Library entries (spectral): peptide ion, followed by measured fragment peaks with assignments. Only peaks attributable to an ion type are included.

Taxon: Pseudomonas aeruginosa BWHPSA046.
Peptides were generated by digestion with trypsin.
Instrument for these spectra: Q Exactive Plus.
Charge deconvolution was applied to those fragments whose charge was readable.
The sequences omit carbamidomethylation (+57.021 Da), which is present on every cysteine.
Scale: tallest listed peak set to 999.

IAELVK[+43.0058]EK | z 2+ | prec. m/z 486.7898
72.08 181 V immonium
84.04 60 E-18 immonium
84.08 52 K-17 immonium
86.10 999 L/I immonium
102.06 51 E immonium
129.10 119 y1-18
130.09 36 y1-17
147.11 54 y1
157.13 260 a2
185.13 194 b2
201.09 23 internal AE
276.16 33 y2
314.17 57 b3
447.26 52 y3
546.33 40 y4
659.41 58 y5
788.45 33 y6
842.46 36 y7-17
859.48 47 y7
Certainty: probable